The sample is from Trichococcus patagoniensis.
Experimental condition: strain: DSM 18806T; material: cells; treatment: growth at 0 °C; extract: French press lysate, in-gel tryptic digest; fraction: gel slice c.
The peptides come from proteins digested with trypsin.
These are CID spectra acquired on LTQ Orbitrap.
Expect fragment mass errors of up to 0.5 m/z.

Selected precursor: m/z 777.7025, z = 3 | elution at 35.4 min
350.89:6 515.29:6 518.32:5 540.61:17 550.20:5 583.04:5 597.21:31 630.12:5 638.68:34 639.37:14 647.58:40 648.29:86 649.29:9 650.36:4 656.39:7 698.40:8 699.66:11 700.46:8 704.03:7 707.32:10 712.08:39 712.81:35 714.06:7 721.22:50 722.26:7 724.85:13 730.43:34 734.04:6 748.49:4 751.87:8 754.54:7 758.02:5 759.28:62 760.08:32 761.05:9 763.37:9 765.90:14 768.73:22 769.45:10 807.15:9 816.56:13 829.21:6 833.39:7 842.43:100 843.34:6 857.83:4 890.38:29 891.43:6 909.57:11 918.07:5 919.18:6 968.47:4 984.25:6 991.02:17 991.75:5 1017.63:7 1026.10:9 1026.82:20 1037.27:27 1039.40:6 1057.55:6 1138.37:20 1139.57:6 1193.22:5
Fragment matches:
- b10++, 540.61
- b11++, 597.21
- y5-H2O, 630.12
- b12-H2O++, 638.68
- b12++, 647.58
- y5, 648.29
- y5 iso1, 649.29
- b13++, 721.22
- y18+++, 730.43
- y12++, 751.87
- b14-H2O++, 768.73
- y13++, 816.56
- b8, 829.21
- b15++, 842.43
- y7, 890.38
- y7 iso1, 891.43
- y15++, 909.57
- y16++, 991.02
- y17++, 1026.82
- y8, 1037.27
- y9, 1138.37
Potential peptides: {"AAHAYADEHNLTFIEPFNDR": "99%"}
Modified residues: none | Formula: C104H147N29O33 | Theoretical neutral mass: 2330.0716 Da | Error: +6.0 ppm | Protein: L-threonine dehydratase (ilvA, A0A2T5IKX1) | Taxon: Trichococcus patagoniensis | Residues the ladder does not order: A6-D7, H9-N10, I14-E15, P16-R20